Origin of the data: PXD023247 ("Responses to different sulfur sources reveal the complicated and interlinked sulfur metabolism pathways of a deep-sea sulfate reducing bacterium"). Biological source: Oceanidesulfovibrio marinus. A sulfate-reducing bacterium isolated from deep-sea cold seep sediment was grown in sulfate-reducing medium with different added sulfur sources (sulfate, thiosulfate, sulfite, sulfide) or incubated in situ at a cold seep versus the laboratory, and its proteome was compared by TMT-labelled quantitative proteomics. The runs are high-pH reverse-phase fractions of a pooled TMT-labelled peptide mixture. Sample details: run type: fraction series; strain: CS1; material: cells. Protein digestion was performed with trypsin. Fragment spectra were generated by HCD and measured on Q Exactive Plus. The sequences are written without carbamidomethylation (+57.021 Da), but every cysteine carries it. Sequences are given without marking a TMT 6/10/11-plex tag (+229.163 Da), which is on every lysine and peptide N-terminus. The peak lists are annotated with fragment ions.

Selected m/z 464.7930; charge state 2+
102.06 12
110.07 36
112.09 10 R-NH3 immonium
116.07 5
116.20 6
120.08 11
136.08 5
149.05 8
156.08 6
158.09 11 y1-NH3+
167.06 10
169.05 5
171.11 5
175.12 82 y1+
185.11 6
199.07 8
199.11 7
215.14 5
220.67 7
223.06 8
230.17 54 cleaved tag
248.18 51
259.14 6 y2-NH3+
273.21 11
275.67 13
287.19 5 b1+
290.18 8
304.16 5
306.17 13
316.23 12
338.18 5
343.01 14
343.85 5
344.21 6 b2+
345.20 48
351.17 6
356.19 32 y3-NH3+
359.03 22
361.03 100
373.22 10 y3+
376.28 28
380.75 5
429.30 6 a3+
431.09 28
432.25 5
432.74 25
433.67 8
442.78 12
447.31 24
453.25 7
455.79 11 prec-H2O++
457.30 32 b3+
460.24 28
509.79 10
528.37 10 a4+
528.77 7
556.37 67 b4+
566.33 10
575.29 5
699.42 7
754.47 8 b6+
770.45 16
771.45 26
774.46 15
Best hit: GGLVPTR, probability 95%
Modifications: only the fixed ones; Molecular formula: C38[13C]4H74N11[15N]O11; Precursor error: +1.1 ppm; Share of listed intensity explained: 33%; Backbone bonds with an ion: 5 of 6; Protein: Penicillin-binding protein 2 (mrdA, A0A6M4XAS8); Position in protein: 416-422; Observed mass: 927.571 Da; Order not shown by the fragments: P5-T6